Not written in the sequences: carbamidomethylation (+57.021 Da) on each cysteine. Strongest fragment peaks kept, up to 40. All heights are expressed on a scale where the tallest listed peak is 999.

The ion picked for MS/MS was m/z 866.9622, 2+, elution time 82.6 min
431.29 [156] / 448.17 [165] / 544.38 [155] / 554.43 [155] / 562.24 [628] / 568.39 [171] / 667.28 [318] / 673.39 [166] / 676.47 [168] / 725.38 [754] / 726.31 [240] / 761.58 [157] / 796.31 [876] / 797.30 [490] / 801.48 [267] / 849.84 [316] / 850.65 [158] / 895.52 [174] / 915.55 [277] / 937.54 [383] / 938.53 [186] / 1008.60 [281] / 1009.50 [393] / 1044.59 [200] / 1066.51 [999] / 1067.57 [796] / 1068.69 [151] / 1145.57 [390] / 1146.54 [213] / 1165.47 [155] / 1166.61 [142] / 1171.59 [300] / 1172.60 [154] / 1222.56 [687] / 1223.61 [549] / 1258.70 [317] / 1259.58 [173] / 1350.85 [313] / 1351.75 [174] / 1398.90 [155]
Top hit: VIAVQGVGNVAYNLCR, very high
Monoisotopic mass: 1731.9090 Da | Source protein: Leucine dehydrogenase (HNR31_000140, A0A7V9Z3N7) | Organism: Thermaerobacillus caldiproteolyticus | Measured neutral mass: 1731.910 Da | Residues the ladder does not order: V1-V4, C15-R16
Peak labels: y3-NH3 = 431.29; y3 = 448.17; y4 = 562.24; b6 = 568.39; b7 = 667.28; y5 = 725.38; y5 13C = 726.31; y6 = 796.31; y6 13C = 797.30; y7 = 895.52; b10 = 937.54; b10 13C = 938.53; b11 = 1008.60; y8 = 1009.50; y9 = 1066.51; y9 13C = 1067.57; y10 = 1165.47; y10 13C = 1166.61; b12 = 1171.59; b12 13C = 1172.60; y11 = 1222.56; y11 13C = 1223.61; y12 = 1350.85; y12 13C = 1351.75; b14 = 1398.90

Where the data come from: The analysed material came from Thermaerobacillus caldiproteolyticus. Experimental condition: strain: 1A02591; material: culture supernatant (secretome); medium: casein medium (0.3% casein, 0.2% yeast extract, artificial seawater, pH 7.5); time: 12 h growth at 55°C; extract: TCA/acetone precipitated proteins, trypsin digest; genome: JAEILW000000000. The digestion used trypsin. Run on LTQ Orbitrap Elite, fragmented with CID. Fragment masses are of low resolution, good to about 0.5 m/z.